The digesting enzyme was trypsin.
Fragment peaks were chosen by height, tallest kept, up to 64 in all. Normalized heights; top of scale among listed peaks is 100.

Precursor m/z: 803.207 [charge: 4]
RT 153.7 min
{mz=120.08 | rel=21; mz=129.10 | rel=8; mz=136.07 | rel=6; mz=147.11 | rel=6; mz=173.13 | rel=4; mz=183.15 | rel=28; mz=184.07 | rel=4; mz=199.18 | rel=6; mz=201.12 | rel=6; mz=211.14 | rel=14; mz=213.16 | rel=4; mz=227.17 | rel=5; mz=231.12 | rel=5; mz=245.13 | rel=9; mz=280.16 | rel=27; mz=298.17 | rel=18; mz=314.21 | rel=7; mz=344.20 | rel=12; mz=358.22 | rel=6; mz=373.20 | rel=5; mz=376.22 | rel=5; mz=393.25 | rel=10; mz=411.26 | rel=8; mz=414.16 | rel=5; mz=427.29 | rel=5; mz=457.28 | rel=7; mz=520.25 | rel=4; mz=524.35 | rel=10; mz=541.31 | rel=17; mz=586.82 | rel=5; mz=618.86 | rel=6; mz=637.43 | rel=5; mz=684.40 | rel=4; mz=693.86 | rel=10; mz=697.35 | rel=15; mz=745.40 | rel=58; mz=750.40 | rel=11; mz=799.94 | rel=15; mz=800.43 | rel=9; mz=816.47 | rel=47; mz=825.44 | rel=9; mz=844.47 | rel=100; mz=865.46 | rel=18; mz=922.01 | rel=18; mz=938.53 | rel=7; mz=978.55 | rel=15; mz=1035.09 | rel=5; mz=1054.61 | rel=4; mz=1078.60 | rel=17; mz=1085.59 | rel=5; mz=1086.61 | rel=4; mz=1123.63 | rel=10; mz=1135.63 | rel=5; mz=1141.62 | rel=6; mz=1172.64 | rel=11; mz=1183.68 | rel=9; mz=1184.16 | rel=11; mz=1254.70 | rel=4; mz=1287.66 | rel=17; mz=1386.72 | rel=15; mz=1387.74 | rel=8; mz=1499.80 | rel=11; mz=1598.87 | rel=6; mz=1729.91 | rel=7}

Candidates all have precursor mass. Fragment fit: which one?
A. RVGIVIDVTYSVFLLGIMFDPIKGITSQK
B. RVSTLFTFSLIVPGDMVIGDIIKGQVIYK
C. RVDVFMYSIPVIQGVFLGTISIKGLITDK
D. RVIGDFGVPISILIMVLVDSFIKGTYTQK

Answer: D

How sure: 99%
Ion assignments: [(844.47, "b(8)"), (745.40, "b(7)"), (816.47, "a(8)"), (183.15, "int. PI-CO"), (280.16, "int. PIS-H2O"), (120.08, "b(2)-NH3++"), (922.01, "y(16)++"), (865.46, "y(15)++"), (298.17, "int. PIS"), (1078.60, "y(19)++"), (541.31, "b(5)"), (1287.66, "y(11)"), (799.94, "y(14)++"), (1386.72, "y(12)"), (697.35, "y(6)"), (978.55, "y(17)++"), (211.14, "int. PI"), (344.20, "int. IMV"), (750.40, "y(13)++"), (1499.80, "y(13)"), (1172.64, "y(10)"), (1184.16, "b(22)-H2O++"), (1123.63, "b(11)-H2O"), (524.35, "int. PISIL"), (693.86, "y(12)++"), (1183.68, "y(21)++"), (825.44, "y(7)"), (245.13, "int. IM"), (129.10, "y(1)-H2O"), (411.26, "int. PISI"), (314.21, "int. ISI"), (938.53, "y(8)"), (457.28, "int. LIMV"), (1729.91, "y(15)"), (136.07, "imm(Y)"), (147.11, "y(1)"), (199.18, "int. IL-CO"), (618.86, "b(12)-H2O++"), (358.22, "int. LIM"), (1598.87, "y(14)"), (201.12, "int. IS"), (1141.62, "b(11)"), (427.29, "int. ISIL"), (1085.59, "y(9)"), (373.20, "b(7)++"), (227.17, "int. IL"), (586.82, "y(10)++"), (1035.09, "y(18)++"), (637.43, "int. PISILI"), (231.12, "int. MV"), (376.22, "y(3)"), (684.40, "b(13)++"), (213.16, "int. VI"), (1254.70, "b(12)"), (1054.61, "b(10)"), (173.13, "int. IS-CO")]